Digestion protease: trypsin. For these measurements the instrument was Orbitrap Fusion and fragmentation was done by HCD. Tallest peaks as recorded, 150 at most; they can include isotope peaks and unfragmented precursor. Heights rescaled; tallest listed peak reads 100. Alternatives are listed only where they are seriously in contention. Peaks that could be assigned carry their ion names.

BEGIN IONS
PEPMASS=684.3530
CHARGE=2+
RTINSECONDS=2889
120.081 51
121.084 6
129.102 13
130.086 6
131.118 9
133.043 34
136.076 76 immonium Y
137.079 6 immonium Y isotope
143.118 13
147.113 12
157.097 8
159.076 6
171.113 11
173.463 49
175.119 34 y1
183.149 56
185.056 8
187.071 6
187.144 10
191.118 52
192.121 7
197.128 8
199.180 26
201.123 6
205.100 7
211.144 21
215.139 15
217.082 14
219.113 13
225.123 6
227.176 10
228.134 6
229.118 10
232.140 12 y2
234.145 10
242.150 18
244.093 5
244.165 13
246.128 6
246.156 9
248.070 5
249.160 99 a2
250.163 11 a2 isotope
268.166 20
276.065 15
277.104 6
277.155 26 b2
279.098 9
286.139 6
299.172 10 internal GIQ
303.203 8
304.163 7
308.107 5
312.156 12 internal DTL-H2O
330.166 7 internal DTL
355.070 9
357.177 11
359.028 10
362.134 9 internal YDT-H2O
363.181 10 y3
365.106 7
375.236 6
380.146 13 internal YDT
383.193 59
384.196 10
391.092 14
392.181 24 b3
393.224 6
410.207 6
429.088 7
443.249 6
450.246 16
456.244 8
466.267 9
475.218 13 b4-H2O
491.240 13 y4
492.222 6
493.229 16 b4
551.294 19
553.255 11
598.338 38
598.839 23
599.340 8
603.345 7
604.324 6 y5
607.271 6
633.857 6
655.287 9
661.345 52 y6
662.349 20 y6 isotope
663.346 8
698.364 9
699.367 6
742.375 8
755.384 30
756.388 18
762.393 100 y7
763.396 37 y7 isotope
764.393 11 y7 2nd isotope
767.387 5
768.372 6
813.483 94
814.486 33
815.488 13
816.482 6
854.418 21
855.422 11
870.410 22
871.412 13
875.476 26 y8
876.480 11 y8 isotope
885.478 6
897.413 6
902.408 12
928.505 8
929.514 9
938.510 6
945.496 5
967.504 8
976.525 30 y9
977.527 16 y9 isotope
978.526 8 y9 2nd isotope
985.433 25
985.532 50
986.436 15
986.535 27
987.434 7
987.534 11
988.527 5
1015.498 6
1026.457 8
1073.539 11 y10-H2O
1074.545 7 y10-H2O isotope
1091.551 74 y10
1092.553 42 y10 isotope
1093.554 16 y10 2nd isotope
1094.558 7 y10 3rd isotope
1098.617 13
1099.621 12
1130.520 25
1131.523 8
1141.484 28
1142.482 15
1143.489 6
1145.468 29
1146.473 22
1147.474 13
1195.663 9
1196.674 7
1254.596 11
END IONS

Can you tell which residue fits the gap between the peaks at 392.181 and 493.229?
A difference of 101.048 is observed; it matches threonine (T), residue mass 101.048.

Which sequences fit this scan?
LYDTLTGIQMGR
Estimated confidence: confident, 99%
Other contenders: -

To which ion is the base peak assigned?
The ion y7 accounts for m/z 762.393: the last 7 residues (TGIQMGR), charge 1+.

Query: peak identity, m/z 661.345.
m/z: 661.345 | Ion: y6 | Description: the last 6 residues (GIQMGR), charge 1+

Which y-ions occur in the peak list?
y1, y2, y3, y4, y5, y6, y7, y8, y9 and y10.